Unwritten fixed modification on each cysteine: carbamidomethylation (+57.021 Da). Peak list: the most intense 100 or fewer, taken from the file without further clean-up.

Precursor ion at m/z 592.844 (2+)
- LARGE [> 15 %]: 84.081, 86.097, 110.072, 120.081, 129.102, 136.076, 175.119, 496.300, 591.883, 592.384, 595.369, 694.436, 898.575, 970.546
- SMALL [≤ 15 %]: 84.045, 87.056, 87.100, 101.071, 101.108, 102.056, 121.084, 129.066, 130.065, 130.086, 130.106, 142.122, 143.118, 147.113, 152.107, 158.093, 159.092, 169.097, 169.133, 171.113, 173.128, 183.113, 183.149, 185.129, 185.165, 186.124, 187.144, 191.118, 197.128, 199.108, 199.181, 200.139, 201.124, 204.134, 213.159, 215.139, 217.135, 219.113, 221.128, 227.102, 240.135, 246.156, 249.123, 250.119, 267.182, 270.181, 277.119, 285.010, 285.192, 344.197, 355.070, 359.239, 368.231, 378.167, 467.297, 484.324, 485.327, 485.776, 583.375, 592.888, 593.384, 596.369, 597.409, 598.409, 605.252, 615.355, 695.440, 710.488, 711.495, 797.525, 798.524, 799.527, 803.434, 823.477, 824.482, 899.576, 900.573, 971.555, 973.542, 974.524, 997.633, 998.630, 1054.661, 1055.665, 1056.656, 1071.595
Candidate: LTFEVVHLAR (0.99)
Modifications: none; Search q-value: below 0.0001; Stretches of unproven order: none
Fragment matches:
- y1 +R, 175.119
- y2 +A, 246.156
- y3 +L, 359.239
- y4 +H, 496.300
- y5 +V, 595.369
- y6 +V, 694.436
- y7 +E, 823.477
- y8 +F, 970.546
- y8(2+), 485.776
- y9 +T, 1071.595
- b2 +LT, 215.139
- y1-17, 158.093
- b2-18, 197.128
- b3-18, 344.197
- a2, 187.144
- internal-TFE, 378.167
- E-18 immonium, 84.045
- L/I immonium, 86.097
- E immonium, 102.056
- H immonium, 110.072
- F immonium, 120.081
- L/I immonium 13C, 87.100
- F immonium 13C, 121.084
- y5 13C, 596.369
- y6 13C, 695.440
- y7 13C, 824.482
- y8 13C, 971.555

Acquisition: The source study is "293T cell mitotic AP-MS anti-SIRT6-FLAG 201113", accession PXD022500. Material from Homo sapiens was analysed. Conditions of this sample: strain: HEK293T; material: cells; treatment: paclitaxel (mitotic arrest); time: mitosis; medium: DMEM with 10% fetal bovine serum; extract: anti-FLAG immunoprecipitation, in-gel digest. The proteins were cleaved with trypsin. The fragmentation method was HCD, and the measurements were made on Q Exactive HF.